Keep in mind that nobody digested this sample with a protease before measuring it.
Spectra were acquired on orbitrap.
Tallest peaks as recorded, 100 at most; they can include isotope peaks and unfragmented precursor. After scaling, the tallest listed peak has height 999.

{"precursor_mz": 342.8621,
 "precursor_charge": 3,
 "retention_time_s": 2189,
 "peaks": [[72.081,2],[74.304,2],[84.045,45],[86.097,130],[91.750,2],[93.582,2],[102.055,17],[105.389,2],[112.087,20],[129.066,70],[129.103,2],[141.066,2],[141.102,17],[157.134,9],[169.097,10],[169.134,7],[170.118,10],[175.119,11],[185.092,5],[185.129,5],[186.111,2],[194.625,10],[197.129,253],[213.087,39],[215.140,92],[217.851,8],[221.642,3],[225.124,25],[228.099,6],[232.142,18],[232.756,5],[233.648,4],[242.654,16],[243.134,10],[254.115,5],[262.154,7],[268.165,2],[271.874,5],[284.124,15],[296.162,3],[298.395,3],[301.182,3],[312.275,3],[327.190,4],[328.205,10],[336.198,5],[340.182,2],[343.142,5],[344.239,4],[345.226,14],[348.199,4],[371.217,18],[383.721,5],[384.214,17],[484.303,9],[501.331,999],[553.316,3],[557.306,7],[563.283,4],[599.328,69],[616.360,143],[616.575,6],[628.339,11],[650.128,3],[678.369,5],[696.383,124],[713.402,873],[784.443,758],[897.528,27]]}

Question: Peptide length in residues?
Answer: Residue count: 9.

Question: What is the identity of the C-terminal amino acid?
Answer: Arginine, written R.

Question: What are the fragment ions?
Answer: 84.05 Imm-E-H2O; 86.10 Imm-L/I; 102.06 a1+; 112.09 Imm-R-NH3; 141.10 internal AP-CO; 157.13 internal IA-CO; 169.10 internal AP; 175.12 y1+; 185.09 internal PD-CO; 185.13 internal IA; 186.11 y3-NH3++; 194.63 y3++; 213.09 internal PD; 215.14 a2+; 225.12 b2-H2O+; 232.14 y2+; 242.65 y4-NH3++; 243.13 b2+; 262.15 y7+++; 284.12 internal APD; 296.16 b3-H2O+; 348.20 y6-H2O++; 371.22 y3-NH3+; 383.72 y7-H2O++; 384.21 y7-NH3++; 484.30 y4-NH3+; 501.33 y4+; 599.33 y5-NH3+; 616.36 y5+; 696.38 y6-NH3+; 713.40 y6+; 784.44 y7+; 897.53 y8+

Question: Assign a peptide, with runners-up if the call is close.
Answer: EIAPDIRGR
Est. probability: 99%